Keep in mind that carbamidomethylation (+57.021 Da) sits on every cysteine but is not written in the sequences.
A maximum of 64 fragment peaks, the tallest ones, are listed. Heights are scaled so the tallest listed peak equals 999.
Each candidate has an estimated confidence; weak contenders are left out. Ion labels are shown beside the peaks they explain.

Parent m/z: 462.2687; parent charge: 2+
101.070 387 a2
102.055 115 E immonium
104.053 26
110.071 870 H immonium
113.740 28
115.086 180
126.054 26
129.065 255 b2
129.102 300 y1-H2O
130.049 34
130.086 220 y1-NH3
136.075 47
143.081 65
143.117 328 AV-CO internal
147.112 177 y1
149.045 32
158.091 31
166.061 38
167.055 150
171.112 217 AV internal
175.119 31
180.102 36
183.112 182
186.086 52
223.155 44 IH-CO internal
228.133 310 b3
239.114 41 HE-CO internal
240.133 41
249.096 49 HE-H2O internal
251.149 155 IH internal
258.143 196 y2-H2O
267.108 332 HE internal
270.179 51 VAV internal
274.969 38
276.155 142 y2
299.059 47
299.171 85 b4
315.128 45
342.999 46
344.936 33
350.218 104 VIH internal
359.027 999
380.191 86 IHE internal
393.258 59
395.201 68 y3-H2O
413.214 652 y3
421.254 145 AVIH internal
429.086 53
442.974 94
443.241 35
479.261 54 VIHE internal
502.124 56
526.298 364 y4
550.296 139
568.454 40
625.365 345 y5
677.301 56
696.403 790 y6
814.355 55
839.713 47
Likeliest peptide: GAVAVIHEK (confidence 99%)
Elemental formula: C41H70N12O12
Precursor mass error: -0.8 ppm
Bonds covered: 7 of 8
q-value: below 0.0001
From protein: UDP-N-acetylmuramyl-tripeptide synthetase (murE, A0AA87NQ43)
Observed mass: 922.523 Da
Stretches of unproven order: G1-A2

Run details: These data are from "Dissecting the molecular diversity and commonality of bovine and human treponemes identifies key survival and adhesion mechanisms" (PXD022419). Conditions of this sample: material: cell pellet. Protease used: trypsin. Acquisition was done on Q Exactive.